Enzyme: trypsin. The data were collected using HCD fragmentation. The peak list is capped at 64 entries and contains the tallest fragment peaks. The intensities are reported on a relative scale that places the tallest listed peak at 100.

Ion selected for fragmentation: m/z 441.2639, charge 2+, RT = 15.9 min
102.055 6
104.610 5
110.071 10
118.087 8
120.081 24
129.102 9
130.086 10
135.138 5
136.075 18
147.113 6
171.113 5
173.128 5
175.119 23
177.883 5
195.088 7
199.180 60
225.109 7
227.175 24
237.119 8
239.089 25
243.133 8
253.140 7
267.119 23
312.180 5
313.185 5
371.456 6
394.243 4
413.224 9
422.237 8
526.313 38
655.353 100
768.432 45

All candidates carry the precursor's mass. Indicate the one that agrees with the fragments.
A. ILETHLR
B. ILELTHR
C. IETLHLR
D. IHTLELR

ILELTHR (B). Matches among the b and y ions: 5 for A, 7 for B, 3 for C and 2 for D.

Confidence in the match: confident
Annotated peaks: 175.119 y1, 312.180 y2, 413.224 y3, 526.313 y4, 655.353 y5, 768.432 y6, 227.175 b2, 199.180 a2, 243.133 internal-LE, 102.055 imm. E, 110.071 imm. H